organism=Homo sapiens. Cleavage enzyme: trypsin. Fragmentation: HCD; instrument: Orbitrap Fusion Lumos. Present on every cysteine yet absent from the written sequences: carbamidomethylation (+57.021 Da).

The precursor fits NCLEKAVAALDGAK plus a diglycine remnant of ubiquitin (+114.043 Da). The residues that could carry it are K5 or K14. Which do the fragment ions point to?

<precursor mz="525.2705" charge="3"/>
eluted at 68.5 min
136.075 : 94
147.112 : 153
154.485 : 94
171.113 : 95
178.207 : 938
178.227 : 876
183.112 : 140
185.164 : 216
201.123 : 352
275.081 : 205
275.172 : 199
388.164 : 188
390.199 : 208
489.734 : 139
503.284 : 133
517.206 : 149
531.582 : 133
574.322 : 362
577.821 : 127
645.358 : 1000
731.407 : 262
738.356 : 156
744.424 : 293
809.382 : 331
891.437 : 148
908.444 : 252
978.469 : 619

Site = K5; peptide = NCLEK(+114.04)AVAALDGAK. Ion evidence (y6 at 574.322, y7 at 645.358 and y8 at 744.424) fits K5, not K14.

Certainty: secure
Peaks accounted for: 147.112 (y1) | 275.172 (y3) | 390.199 (y4) | 503.284 (y5) | 574.322 (y6) | 645.358 (y7) | 744.424 (y8) | 275.081 (b2) | 388.164 (b3) | 517.206 (b4) | 201.123 (y2-NH3) | 171.113 (AV internal)